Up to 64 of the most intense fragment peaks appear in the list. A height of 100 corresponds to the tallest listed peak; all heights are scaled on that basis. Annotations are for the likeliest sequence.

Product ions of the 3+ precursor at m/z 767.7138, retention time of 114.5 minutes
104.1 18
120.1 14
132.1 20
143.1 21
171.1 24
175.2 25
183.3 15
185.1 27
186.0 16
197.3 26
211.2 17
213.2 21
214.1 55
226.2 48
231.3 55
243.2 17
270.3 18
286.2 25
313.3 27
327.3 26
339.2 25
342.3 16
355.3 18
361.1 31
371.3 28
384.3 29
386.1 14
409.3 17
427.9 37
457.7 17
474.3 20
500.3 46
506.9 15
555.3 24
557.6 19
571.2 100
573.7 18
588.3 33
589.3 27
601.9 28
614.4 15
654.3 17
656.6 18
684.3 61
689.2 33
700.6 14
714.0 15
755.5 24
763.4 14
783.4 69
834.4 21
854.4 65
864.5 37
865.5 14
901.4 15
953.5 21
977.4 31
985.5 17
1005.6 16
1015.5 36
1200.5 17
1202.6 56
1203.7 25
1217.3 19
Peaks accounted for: 214.1: b2 | 231.3: y2 | 1015.5: b10 | 689.2: b7 | 588.3: b6 | 384.3: b4 | 313.3: b3 | 213.2: y2-H2O | 132.1: y1 | 104.1: immonium M | 573.7: b11++ | 901.4: b9
Rank 1: VNVAGM(ox)TPDNMAPLC(cam)EAIVAVL (confidence 99%)
PTMs: oxidation on M6 and carbamidomethylation on C15 | Elemental formula: C98H165N25O32S3 | Calculated monoisotopic mass: 2300.1215 Da | Precursor error: -0.8 ppm | Intensity explained: 21% | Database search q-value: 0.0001 | Precursor neutral mass: 2300.120 Da | Order not fixed by the main ion series: V1-N2, G5-M6, P8-D9, A12-A20

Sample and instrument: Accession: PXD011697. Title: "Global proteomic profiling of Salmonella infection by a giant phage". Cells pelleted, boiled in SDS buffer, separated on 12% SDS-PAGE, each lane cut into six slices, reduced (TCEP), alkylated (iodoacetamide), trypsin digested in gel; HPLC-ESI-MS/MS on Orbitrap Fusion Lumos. Sample conditions: organism: Salmonella enterica serovar Typhimurium; material: cells; medium: M9CA medium with glucose. Cleavage enzyme: trypsin. Analysis was carried out on Orbitrap Fusion Lumos. MS2 resolution: low (0.5 m/z tolerance).